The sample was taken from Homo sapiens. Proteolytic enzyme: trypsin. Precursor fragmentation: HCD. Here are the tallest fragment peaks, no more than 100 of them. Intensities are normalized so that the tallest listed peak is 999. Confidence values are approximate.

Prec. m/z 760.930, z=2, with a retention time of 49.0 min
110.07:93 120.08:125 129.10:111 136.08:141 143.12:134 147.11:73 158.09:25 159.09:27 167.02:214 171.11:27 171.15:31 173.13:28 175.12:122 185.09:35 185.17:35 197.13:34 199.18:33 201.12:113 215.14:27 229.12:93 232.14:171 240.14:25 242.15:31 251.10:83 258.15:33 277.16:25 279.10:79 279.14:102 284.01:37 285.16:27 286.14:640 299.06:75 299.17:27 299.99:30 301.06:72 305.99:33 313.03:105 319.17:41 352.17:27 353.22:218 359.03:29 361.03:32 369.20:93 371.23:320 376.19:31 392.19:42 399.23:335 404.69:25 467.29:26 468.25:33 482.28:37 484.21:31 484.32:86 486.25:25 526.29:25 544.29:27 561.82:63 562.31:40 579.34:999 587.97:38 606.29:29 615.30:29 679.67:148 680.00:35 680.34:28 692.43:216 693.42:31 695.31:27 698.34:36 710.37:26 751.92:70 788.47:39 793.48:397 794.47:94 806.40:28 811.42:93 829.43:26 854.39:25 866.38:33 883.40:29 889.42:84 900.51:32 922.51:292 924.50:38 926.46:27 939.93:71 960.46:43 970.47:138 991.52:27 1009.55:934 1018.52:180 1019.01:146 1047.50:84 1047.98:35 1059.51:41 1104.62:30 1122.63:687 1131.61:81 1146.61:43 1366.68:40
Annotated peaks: 175.12 [y1 +R] | 232.14 [y2 +G] | 369.20 [y3 +H] | 579.34 [y5 +PI] | 692.43 [y6 +I] | 793.48 [y7 +T] | 922.51 [y8 +E] | 1009.55 [y9 +S] | 1122.63 [y10 +L] | 561.82 [y10 2+] | 229.12 [b2 +LD] | 286.14 [b3 +G] | 399.23 [b4 +I] | 829.43 [b8] | 158.09 [y1-NH3] | 352.17 [y3-NH3] | 562.31 [y5-NH3] | 1104.62 [y10-H2O] | 710.37 [b7-H2O] | 811.42 [b8-H2O] | 924.50 [b9-H2O] | 201.12 [a2] | 258.15 [a3] | 371.23 [a4] | 751.92 [precursor-H2O 2+] | 143.12 [int. GI-CO] | 171.11 [int. GI] | 197.13 [int. TI-H2O] | 215.14 [int. TI] | 110.07 [H immonium]
Proposed peptides: {"LDGILSETIPIHGR": "99%"}
Modified residues: none
Theoretical neutral mass: 1519.8358 Da
Bond coverage: 11 of 13
Protein: Terminal nucleotidyltransferase 5A (TENT5A, Q96IP4)
Organism: Homo sapiens
Order not fixed by the main ion series: L1-D2, P10-I11